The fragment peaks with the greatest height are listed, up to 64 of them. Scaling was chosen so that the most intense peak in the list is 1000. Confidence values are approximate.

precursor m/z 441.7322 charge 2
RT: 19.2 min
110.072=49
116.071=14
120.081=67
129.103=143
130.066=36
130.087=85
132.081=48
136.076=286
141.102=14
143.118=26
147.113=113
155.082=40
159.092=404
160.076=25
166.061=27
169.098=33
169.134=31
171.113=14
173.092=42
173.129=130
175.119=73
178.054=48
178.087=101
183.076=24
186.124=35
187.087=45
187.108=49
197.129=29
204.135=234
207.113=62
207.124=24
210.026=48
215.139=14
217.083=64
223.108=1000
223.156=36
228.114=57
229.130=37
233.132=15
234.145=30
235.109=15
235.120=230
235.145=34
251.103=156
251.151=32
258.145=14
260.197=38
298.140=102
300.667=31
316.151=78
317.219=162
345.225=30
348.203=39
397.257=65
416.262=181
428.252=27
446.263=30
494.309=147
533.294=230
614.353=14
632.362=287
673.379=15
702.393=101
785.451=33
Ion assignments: y1-H2O (129.10) | y1-NH3 (130.09) | immonium Y (136.08) | int. IG-CO (143.12) | y1 (147.11) | int. IG (171.11) | y2-H2O (186.12) | y2-NH3 (187.11) | y2 (204.14) | int. SE (217.08) | a2 (223.11) | b2 (251.10) | y5-H2O(2+) (258.15) | int. VSE-H2O (298.14) | int. VSE (316.15) | y3 (317.22) | y4-H2O (428.25) | y4 (446.26) | y5 (533.29) | y6-H2O (614.35) | y6 (632.36)
Shortlist:
- SYVSEIGK [high, 99%]
Precursor mass error: +0.5 ppm; Backbone bonds with an ion: 6 of 7; Protein: BPI fold-containing family B member 2 (BPIFB2, Q8N4F0); Peptide ends: one end was not made by the enzyme; Order not shown by the fragments: S1-Y2

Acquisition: The sample was taken from Homo sapiens. Experimental condition: material: sputum. Proteolysis: trypsin. Instrument = Q Exactive HF.